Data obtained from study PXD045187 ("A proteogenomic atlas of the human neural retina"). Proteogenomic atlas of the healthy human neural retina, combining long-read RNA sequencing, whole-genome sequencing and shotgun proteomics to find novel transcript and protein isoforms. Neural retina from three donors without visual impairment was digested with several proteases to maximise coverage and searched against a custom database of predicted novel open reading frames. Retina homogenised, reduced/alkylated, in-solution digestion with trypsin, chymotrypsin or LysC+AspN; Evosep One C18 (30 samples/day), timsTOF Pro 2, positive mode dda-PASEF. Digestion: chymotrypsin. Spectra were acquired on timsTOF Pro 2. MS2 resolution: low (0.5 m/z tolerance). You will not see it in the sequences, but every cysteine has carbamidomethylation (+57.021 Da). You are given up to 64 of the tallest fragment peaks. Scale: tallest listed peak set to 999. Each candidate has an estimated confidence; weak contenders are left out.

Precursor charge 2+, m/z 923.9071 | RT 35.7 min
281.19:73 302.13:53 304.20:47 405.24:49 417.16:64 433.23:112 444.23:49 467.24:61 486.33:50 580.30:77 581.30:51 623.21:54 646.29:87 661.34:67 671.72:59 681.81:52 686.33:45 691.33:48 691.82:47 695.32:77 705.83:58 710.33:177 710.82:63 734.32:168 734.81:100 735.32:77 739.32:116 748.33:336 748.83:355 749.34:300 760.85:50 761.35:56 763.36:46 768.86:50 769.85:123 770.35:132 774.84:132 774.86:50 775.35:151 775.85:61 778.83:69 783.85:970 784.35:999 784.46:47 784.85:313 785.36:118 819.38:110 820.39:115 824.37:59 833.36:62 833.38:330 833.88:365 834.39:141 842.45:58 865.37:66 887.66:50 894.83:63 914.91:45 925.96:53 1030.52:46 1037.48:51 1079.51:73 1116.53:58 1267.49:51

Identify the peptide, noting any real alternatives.
#1 GFVEFDDLRDADDAVY [0.99]

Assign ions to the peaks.
b14 2+: 783.85
b13 2+: 748.33
b15 2+: 833.38
b4: 433.23
b6: 695.32
b5: 580.30
y2: 281.19
b9: 1079.51
y4: 467.24
y9: 1037.48
y11: 1267.49
a4: 405.24
b3: 304.20
p-H2O 2+: 914.91

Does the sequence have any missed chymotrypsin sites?
Missed after F2, F5 and L8; count 3.